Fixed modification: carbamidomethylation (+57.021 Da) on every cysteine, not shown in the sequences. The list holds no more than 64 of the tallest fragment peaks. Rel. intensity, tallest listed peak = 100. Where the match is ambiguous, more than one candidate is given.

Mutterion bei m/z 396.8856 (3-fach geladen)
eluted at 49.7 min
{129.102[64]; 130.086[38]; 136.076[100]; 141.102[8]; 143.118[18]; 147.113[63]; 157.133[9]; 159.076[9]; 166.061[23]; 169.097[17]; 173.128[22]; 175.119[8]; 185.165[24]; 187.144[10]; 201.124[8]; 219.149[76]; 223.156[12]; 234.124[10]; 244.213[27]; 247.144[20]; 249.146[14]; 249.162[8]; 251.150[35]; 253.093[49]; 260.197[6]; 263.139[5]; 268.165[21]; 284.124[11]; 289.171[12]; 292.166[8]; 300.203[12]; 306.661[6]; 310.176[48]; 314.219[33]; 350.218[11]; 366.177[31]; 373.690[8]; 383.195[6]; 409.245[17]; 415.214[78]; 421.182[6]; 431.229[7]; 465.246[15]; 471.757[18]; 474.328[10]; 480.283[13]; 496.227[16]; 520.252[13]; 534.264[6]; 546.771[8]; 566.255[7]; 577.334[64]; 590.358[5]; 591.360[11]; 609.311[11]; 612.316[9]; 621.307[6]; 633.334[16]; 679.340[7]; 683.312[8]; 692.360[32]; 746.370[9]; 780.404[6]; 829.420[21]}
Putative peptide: FVIHDPAVYK
Probability correct: 0.99
PTMs: none
Formula: C58H85N13O14
Theoretical neutral mass: 1187.6339 Da
Precursor mass error: +0.9 ppm
Source protein: Alpha-NAC protein, putative (EHI_083250, C4M758)
Protein positions: 105-114
Species: Entamoeba histolytica
Observed mass: 1187.635 Da
Fragment assignments:
{129.102[64] [y1-H2O]; 130.086[38] [y1-NH3]; 136.076[100] [Imm-Y]; 141.102[8] [internal-PA-CO]; 143.118[18] [?]; 147.113[63] [y1]; 157.133[9] [?]; 159.076[9] [?]; 166.061[23] [?]; 169.097[17] [internal-PA]; 173.128[22] [?]; 175.119[8] [?]; 185.165[24] [?]; 187.144[10] [?]; 201.124[8] [?]; 219.149[76] [a2]; 223.156[12] [internal-IH-CO]; 234.124[10] [?]; 244.213[27] [?]; 247.144[20] [b2]; 249.146[14] [b4²⁺]; 249.162[8] [?]; 251.150[35] [internal-IH]; 253.093[49] [internal-HD]; 260.197[6] [?]; 263.139[5] [internal-VY]; 268.165[21] [internal-PAV]; 284.124[11] [internal-DPA]; 289.171[12] [y5²⁺]; 292.166[8] [y2-H2O]; 300.203[12] [?]; 306.661[6] [b5²⁺]; 310.176[48] [y2]; 314.219[33] [?]; 350.218[11] [internal-VIH]; 366.177[31] [internal-IHD]; 373.690[8] [?]; 383.195[6] [internal-DPAV]; 409.245[17] [y3]; 415.214[78] [y7²⁺]; 421.182[6] [internal-HDPA]; 431.229[7] [internal-PAVY]; 465.246[15] [internal-VIHD]; 471.757[18] [y8²⁺]; 474.328[10] [?]; 480.283[13] [y4]; 496.227[16] [?]; 520.252[13] [?]; 534.264[6] [?]; 546.771[8] [?]; 566.255[7] [?]; 577.334[64] [y5]; 590.358[5] [?]; 591.360[11] [?]; 609.311[11] [?]; 612.316[9] [b5]; 621.307[6] [?]; 633.334[16] [?]; 679.340[7] [?]; 683.312[8] [?]; 692.360[32] [y6]; 746.370[9] [?]; 780.404[6] [b7]; 829.420[21] [y7]}

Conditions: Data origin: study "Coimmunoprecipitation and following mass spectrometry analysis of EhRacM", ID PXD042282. This sample is of Entamoeba histolytica HM-1:IMSS origin. Sample details: strain: HM-1:IMSS; material: trophozoites; genotype: empty vector (pEhEx-HA mock); treatment: DSP crosslinking; medium: BIS medium; extract: anti-HA co-immunoprecipitation eluate. The sample was digested using trypsin. Mass spectrometer: Orbitrap Fusion Lumos.